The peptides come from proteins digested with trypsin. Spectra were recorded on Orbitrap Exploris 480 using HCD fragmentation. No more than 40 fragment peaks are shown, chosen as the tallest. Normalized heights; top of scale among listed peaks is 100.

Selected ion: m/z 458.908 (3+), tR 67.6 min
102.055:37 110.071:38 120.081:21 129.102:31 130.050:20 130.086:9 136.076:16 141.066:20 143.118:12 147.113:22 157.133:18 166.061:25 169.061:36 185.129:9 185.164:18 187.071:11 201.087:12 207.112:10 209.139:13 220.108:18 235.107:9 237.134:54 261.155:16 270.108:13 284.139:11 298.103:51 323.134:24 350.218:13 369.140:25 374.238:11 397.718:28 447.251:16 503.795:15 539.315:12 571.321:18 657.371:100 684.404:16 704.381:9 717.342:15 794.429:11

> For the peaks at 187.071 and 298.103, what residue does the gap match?
The difference is 111.032, which corresponds to glutamate (E) with dehydration, residue mass 111.032.

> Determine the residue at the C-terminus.
K = lysine.

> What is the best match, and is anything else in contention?
EGE[Dehydrated]AIVHPWINK - 0.85; another sequence or form - 0.15

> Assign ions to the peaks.
y1 147.113 | y2 261.155 | y3 374.238 | y5 657.371 | y6 794.429 | y6++ 397.718 | y7++ 447.251 | y8++ 503.795 | y9++ 539.315 | b2 187.071 | b3 298.103 | b4 369.140 | y1-H2O 129.102 | y1-NH3 130.086 | b2-H2O 169.061 | a1 102.055 | a3 270.108 | internal-AI-CO 157.133 | internal-AI 185.129 | internal-VH-CO 209.139 | internal-VH 237.134 | internal-PW 284.139 | internal-IVH 350.218 | immonium H 110.071

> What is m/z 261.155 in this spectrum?
It is y2 at m/z 261.155: the last 2 residues (NK), charge 1+.

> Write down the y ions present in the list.
y1, y2, y3, y5, y6, y7, y8 and y9.